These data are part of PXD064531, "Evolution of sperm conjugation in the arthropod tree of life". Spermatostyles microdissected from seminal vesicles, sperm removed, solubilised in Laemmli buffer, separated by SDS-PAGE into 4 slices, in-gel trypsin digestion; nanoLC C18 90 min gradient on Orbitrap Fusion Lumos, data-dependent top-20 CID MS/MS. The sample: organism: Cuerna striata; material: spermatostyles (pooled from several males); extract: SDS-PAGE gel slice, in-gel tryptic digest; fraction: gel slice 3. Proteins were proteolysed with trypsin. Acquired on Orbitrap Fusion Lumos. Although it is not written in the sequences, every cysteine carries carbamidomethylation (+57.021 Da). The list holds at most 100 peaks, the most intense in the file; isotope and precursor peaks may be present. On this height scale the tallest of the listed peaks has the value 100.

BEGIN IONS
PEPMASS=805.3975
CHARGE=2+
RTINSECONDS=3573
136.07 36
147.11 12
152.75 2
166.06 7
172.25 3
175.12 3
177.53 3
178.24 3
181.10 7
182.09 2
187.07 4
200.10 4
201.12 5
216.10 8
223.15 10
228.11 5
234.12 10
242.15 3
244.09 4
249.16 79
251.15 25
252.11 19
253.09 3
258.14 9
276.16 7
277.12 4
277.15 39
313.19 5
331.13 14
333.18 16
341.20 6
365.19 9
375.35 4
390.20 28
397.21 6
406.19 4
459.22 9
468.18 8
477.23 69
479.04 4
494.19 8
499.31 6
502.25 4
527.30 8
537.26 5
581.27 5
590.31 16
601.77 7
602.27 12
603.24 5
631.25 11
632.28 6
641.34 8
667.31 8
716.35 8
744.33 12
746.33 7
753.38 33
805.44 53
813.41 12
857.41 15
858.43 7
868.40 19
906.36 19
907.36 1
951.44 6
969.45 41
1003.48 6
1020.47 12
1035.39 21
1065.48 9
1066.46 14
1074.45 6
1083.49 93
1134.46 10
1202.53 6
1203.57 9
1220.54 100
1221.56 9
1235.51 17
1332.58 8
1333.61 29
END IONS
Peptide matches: {"YILHNTDYISGGEK": "99%"}
Modified residues: none
Theoretical neutral mass: 1608.7784 Da
Precursor mass error: +1.3 ppm
Protein: 2-oxoglutarate dehydrogenase, mitochondrial (g.20848, A0A1B6EUW2)
Measured neutral mass: 1608.780 Da
Order taken from the database: Y1-I2
Marked peaks: 147.11 (y(1)), 187.07 (internal GE), 201.12 (internal IS), 216.10 (internal NT), 223.15 (internal LH-CO), 244.09 (internal GGE), 249.16 (a(2)), 251.15 (internal LH), 252.11 (internal HN), 258.14 (y(2)-H2O), 276.16 (y(2)), 277.15 (b(2)), 331.13 (internal NTD), 333.18 (y(3)), 365.19 (internal LHN), 390.20 (y(4)), 459.22 (y(5)-H2O), 468.18 (internal HNTD), 477.23 (y(5)), 494.19 (internal NTDY), 527.30 (b(4)), 590.31 (y(6)), 601.77 (y(11)-H2O 2+), 602.27 (y(11)-NH3 2+), 641.34 (b(5)), 667.31 (y(12) 2+), 753.38 (y(7)), 857.41 (b(7)), 868.40 (y(8)), 951.44 (y(9)-H2O), 969.45 (y(9)), 1020.47 (b(8)), 1065.48 (y(10)-H2O), 1066.46 (y(10)-NH3), 1083.49 (y(10)), 1202.53 (y(11)-H2O), 1203.57 (b(10)-NH3), 1220.54 (y(11)), 1221.56 (y(11) isotope), 1333.61 (y(12))